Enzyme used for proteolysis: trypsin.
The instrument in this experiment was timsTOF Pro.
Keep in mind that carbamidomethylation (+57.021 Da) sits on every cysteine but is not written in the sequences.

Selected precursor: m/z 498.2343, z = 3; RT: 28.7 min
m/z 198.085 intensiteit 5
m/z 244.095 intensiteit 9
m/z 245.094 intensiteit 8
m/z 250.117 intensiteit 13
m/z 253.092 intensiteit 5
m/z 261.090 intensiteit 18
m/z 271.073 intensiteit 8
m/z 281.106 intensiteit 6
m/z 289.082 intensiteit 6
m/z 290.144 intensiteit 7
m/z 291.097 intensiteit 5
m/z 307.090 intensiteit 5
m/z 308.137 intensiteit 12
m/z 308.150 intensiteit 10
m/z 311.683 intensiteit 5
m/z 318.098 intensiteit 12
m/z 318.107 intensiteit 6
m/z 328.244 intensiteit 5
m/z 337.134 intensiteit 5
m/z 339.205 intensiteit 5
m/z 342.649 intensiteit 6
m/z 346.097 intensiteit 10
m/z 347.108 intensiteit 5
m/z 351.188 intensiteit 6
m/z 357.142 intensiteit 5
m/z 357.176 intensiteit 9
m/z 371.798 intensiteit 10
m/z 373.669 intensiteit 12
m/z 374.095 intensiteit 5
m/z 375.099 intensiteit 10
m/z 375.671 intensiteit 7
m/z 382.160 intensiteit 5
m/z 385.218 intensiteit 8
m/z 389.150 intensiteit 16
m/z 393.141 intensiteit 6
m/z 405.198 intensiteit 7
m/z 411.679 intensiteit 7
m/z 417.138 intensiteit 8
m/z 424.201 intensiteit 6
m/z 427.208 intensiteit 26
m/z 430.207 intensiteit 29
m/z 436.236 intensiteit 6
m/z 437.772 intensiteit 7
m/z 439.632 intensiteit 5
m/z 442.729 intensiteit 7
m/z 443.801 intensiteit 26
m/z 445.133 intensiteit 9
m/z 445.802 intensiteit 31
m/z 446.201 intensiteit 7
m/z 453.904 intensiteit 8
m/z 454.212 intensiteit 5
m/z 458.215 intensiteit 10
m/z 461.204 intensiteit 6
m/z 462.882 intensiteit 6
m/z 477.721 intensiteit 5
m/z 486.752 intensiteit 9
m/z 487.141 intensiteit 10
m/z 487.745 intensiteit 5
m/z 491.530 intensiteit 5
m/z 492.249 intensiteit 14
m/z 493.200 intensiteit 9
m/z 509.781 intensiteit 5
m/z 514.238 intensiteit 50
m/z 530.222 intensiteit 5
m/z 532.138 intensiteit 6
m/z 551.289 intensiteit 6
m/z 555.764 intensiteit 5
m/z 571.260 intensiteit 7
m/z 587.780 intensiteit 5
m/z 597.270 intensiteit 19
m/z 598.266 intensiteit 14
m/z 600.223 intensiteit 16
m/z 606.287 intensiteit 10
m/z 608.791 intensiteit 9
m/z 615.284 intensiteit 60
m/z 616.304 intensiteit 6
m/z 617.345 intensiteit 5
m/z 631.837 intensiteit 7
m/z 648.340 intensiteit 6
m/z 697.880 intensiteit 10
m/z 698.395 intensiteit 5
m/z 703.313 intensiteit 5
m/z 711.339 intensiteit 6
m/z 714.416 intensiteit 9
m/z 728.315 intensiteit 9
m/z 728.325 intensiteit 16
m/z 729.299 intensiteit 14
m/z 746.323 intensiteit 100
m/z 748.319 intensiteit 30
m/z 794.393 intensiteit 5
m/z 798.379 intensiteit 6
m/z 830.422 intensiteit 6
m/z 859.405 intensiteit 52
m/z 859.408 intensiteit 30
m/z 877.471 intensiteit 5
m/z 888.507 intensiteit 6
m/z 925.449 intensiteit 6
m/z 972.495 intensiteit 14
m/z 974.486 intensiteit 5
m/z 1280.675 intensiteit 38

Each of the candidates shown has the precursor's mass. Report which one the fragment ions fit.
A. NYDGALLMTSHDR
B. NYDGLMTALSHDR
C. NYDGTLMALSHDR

Best fit: A

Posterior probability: 0.99
Assignments:
244.095  DGA internal
250.117  a2
261.090  b2-17
290.144  y2
308.150  y5^2
357.176  DGAL internal
373.669  y6^2
393.141  b3
427.208  y3
430.207  y7^2
486.752  y8^2
514.238  y4
597.270  y5-18
598.266  y5-17
615.284  y5
728.315  y6-18
729.299  y6-17
746.323  y6
859.408  y7
972.495  y8